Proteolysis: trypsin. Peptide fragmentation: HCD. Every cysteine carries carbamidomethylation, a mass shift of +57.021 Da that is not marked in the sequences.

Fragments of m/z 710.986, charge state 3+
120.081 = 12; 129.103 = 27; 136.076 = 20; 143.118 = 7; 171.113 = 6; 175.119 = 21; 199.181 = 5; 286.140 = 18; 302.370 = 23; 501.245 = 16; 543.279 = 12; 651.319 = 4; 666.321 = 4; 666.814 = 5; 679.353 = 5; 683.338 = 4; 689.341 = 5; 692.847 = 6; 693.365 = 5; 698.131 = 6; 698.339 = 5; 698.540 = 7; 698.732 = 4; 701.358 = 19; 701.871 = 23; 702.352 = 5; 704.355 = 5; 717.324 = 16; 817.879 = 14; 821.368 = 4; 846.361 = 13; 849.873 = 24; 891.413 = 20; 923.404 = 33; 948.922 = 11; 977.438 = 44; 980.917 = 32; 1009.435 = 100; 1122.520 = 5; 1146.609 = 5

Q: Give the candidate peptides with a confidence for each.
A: IGDFGM(+15.99)TRDIYETDYYR
Probability correct: 99%

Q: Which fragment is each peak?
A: 120.081 [imm F] | 136.076 [imm Y] | 143.118 [a2] | 171.113 [b2] | 175.119 [y1] | 286.140 [b3] | 501.245 [y3] | 717.324 [y5] | 817.879 [y13-CH4SO++] | 821.368 [y12++] | 846.361 [y6] | 849.873 [y13++] | 891.413 [y14-CH4SO++] | 923.404 [y14++] | 948.922 [y15-CH4SO++] | 980.917 [y15++] | 1009.435 [b9] | 1122.520 [b10]

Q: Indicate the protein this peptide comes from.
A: Insulin receptor (INSR, P06213), residues 1175 to 1191 (not unique: other genes encoding it, 1).